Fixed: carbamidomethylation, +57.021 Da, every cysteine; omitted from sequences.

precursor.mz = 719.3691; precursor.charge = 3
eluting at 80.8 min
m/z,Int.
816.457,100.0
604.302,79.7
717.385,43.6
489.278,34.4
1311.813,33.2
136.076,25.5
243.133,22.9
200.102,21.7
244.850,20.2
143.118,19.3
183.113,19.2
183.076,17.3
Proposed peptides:
* AQIEVTSSYTM[+15.9949]LVIDNVTR: 90%
Elemental formula: C92H154N24O33S; Calculated mass: 2155.0831 Da; Error: +1.1 ppm; Matched intensity: 79%; Bonds covered: 5 of 18; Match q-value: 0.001; Protein match: Titin (Ttn, A2ASS6); Organism: Mus musculus; Precursor neutral mass: 2155.085 Da; Order taken from the database: A1-Q2, I3-L12, N16-R19
Interpreted peaks: {"Y immonium": 136.076, "b2-NH3": 183.076, "b2": 200.102, "internal IE": 243.133, "y4": 489.278, "y5": 604.302, "y6": 717.385, "y7": 816.457}

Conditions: Species: Mus musculus. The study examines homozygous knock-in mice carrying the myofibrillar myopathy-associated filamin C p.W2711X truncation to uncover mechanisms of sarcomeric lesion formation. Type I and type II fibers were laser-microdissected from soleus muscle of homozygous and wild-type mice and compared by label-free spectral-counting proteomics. The sample: material: soleus muscle fiber sarcoplasm, laser-microdissected; extract: tryptic digest. Proteolysis: trypsin. Acquisition instrument: Q Exactive.